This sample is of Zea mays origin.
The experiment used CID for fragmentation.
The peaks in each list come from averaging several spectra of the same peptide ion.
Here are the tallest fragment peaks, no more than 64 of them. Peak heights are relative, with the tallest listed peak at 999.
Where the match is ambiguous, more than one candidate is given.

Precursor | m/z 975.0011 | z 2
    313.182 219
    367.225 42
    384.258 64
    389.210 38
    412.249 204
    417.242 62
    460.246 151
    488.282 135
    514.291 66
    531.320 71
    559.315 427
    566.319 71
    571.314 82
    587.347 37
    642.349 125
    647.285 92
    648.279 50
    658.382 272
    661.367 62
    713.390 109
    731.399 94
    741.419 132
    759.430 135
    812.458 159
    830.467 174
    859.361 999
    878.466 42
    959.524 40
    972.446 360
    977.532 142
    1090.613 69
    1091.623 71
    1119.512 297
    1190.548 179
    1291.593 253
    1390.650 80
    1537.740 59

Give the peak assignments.
859.36 [y7]; 559.32 [b6]; 972.45 [y8]; 1119.51 [y9]; 658.38 [b7]; 1291.59 [y11]; 313.18 [b4]; 412.25 [b5]; 1190.55 [y10]; 830.47 [b9]; 812.46 [b9-18]; 977.53 [b10]; 759.43 [b8]; 741.42 [b8-18]; 647.29 [y5]; 1390.65 [y12]; 531.32 [a6]; 1091.62 [b11 M+1]; 1090.61 [b11]; 384.26 [a5]; 417.24 [internal-AVFV]; 1537.74 [y13]; 648.28 [y5 M+1]; 959.52 [b10-18]; 389.21 [internal-AAVF]

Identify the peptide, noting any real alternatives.
- VAAAVFVTAFLPDC(+57.02)TNPR | 99%

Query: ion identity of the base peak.
The ion y7 gives the peak at m/z 859.361; it corresponds to the last 7 residues (PDCTNPR), charge 1+.

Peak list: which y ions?
y5, y7, y8, y9, y10, y11, y12 and y13.

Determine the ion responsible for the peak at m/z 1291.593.
What appears at m/z 1291.593 is y11, namely the last 11 residues (TAFLPDCTNPR), charge 1+.